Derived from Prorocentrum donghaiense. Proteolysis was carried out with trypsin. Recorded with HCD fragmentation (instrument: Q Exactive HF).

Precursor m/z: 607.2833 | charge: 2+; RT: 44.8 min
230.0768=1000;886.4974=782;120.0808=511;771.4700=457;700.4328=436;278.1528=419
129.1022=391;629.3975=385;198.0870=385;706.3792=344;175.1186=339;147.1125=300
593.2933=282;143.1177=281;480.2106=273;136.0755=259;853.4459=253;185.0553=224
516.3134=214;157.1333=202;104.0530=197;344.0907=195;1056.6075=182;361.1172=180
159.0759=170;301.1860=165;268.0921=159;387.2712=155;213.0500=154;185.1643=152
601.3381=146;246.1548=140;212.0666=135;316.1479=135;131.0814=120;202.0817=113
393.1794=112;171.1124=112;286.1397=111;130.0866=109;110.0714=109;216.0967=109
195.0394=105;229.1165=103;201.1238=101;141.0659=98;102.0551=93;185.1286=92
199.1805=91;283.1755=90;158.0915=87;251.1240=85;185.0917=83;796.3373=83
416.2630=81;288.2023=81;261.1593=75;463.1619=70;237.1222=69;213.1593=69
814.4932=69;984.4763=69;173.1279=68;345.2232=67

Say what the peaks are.
147.11 y1; 278.15 y2; 393.18 y3; 480.21 y4; 593.29 y5; 706.38 y6; 853.45 y7; 230.08 b2; 361.12 b3; 129.10 y1-H2O; 130.09 y1-NH3; 212.07 b2-H2O; 213.05 b2-NH3; 344.09 b3-NH3; 202.08 a2; 316.15 int LSD; 104.05 M immonium; 120.08 F immonium

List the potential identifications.
  DNMFLLSDMK [almost certain]
Looks chimeric with: GTGLDAALEVLR/2 at m/z 607.84, with 159.08 b2; 175.12 y1; 216.10 b3; 288.20 y2; 387.27 y3; 516.31 y4; 629.40 y5; 700.43 y6; 771.47 y7; 886.50 y8; 1056.61 y10